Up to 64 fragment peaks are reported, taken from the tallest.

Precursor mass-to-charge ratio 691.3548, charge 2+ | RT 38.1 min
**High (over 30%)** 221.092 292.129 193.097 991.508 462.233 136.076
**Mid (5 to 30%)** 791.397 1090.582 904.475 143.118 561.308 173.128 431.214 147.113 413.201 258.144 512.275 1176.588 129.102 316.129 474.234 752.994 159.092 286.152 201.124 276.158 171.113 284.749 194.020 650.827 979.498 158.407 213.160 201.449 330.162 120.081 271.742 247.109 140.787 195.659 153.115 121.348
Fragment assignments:
y1: 147.113
y2: 276.158
y3: 462.233
y4: 561.308
y6: 791.397
y7: 904.475
y8: 991.508
y9: 1090.582
b2: 221.092
b3: 292.129
y1-H2O: 129.102
y2-H2O: 258.144
a2: 193.097
int(AV-CO): 143.118
int(AV): 171.113
int(SL-CO): 173.128
int(SL): 201.124
int(WE): 316.129
int(SLTE): 431.214
immonium Y: 136.076
immonium W: 159.092
Suggested sequence: GYAVSLTEVWEK - high
Elemental formula: C64H96N14O20 | Precursor error: +1.8 ppm | Share of listed intensity explained: 79% | Precursor neutral mass: 1380.695 Da | Order not shown by the fragments: G1-Y2, T7-E8

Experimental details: Proteins were cut into peptides with trypsin. Fragmentation by HCD; spectra measured on Q Exactive HF.